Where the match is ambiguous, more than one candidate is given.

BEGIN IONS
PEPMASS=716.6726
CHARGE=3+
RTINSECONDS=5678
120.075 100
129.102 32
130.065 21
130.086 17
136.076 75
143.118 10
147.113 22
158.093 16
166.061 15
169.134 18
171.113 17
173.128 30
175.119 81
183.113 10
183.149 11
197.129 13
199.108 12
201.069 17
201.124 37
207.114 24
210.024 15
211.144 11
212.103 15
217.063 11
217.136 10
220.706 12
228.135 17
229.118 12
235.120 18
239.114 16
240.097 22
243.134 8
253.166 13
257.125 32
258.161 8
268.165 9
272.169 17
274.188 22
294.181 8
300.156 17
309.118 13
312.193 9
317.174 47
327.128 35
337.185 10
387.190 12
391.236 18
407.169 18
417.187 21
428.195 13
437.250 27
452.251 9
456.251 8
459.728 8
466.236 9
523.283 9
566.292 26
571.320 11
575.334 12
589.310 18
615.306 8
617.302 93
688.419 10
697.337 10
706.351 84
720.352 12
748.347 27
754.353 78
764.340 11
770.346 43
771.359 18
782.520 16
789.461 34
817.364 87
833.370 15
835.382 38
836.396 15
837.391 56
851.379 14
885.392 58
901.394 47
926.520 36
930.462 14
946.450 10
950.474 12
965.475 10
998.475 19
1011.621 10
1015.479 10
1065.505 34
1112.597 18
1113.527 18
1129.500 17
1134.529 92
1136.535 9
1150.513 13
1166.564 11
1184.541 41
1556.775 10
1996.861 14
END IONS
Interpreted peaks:
Y immonium: 136.08
y1-NH3: 158.09
b1: 166.06
y1: 175.12
a2: 235.12
internal GPL: 268.17
y2: 274.19
b6-H2O²⁺: 300.16
internal SIAD: 387.19
b4: 407.17
b8-H2O²⁺: 417.19
y3: 437.25
internal PSGPL: 452.25
y4: 566.29
a6: 589.31
b6: 617.30
y5: 697.34
y6: 754.35
b7: 764.34
b8-H2O: 833.37
b8: 851.38
y7: 885.39
b9-H2O: 946.45
y8: 998.48
b11: 1150.51
y10: 1184.54
Sequences that fit:
1) (+27.99)-HPSGPLM(+15.99)SIADLMGMEYVR - about even, 40%
2) HPS(+27.99)GPLM(+15.99)SIADLMGMEYVR - less likely, 35%
3) (+27.99)-HPSGPLMSIADLM(+15.99)GMEYVR - less likely, 15%
Species: Candidatus Methylomirabilis

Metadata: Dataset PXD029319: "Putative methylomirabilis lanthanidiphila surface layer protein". Derived from Candidatus Methylomirabilis lanthanidiphila. Experimental condition: material: enriched S-layer patches from bioreactor enrichment culture; medium: nitrite mineral medium with methane; extract: S-layer enrichment (SDS boiling, ultracentrifugation). Peptides were generated by digestion with trypsin. Instrument = Q Exactive.